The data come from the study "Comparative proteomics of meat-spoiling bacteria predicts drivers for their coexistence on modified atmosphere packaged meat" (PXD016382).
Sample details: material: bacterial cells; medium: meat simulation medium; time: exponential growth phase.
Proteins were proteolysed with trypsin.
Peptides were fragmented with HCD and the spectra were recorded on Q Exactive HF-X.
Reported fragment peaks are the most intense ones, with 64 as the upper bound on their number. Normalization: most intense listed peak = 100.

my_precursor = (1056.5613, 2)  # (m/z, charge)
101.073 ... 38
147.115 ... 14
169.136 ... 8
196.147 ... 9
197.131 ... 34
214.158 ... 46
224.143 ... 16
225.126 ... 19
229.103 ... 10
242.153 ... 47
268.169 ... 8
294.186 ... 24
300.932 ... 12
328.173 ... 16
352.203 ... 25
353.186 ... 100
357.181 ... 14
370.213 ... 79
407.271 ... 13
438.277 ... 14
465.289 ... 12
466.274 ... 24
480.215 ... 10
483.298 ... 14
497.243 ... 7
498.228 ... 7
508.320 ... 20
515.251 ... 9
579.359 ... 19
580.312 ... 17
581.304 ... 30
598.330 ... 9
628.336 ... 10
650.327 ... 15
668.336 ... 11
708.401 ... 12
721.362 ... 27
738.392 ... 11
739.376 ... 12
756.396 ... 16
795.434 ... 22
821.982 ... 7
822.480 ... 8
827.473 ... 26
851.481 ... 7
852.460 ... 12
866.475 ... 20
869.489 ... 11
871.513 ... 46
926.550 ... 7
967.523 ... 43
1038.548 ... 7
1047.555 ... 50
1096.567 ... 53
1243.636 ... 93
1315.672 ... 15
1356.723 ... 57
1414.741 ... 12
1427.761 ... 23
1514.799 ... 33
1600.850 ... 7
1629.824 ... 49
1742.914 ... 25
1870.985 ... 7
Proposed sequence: QLQIDSALFETASEATLFK, probability 99%
Calculated mass: 2111.0787 Da
Precursor mass error: +13.9 ppm
Backbone bonds with an ion: 17 of 18
Protein match: Glycine--tRNA ligase beta subunit (glyS, A0A7Z8G3R4)
Observed mass: 2111.108 Da
Identified fragments: 353.19 -> b3-NH3, 1243.64 -> y11, 370.21 -> b3, 1356.72 -> y12, 1096.57 -> y10, 1047.56 -> parent-H2O(2+), 1629.82 -> y15, 242.15 -> b2, 214.16 -> a2, 967.52 -> y9, 101.07 -> a1, 1514.80 -> y14, 581.30 -> b5-NH3, 352.20 -> b3-H2O, 1742.91 -> y16, 294.19 -> y2, 466.27 -> b4-NH3, 1427.76 -> y13, 795.43 -> y7, 866.48 -> y8, 508.32 -> y4, 579.36 -> y5, 225.13 -> b2-NH3, 580.31 -> b5-H2O, 224.14 -> b2-H2O, 756.40 -> b7, 357.18 -> internal QID, 147.12 -> y1, 483.30 -> b4, 407.27 -> y3, 739.38 -> b7-NH3, 465.29 -> b4-H2O, 708.40 -> y6, 852.46 -> b8-NH3, 869.49 -> b8, 738.39 -> b7-H2O, 668.34 -> b6-NH3, 598.33 -> b5, 851.48 -> b8-H2O, 1870.99 -> y17